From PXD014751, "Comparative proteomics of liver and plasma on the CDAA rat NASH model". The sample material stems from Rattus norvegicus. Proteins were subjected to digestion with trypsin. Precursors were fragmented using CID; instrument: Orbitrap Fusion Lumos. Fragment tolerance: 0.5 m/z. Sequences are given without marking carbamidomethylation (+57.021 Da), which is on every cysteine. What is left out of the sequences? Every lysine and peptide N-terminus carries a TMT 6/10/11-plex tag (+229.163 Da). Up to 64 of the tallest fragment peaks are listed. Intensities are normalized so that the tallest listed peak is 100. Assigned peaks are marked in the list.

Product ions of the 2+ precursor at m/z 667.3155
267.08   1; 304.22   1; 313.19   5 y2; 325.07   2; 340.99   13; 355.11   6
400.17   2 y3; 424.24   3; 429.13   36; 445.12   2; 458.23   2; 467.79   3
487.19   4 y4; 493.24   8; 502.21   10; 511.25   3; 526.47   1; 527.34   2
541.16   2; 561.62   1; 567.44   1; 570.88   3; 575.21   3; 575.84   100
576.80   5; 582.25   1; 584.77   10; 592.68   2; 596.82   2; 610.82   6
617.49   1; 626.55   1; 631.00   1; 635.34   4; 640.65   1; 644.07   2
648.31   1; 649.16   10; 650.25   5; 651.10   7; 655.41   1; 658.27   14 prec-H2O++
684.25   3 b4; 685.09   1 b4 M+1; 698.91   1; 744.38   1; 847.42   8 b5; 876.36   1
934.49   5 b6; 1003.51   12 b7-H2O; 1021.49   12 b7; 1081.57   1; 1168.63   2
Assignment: NNPEYSSFF
Confidence: confident, 99%
Modified residues: only the fixed ones | Calculated monoisotopic mass: 1332.6189 Da | Mass error: -1.9 ppm | Backbone bonds with an ion: 4 of 8 | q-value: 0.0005 | Organism: Rattus norvegicus | Measured neutral mass: 1332.616 Da | Specificity: one end was not made by the enzyme | Residues whose order the peaks leave open: N1-E4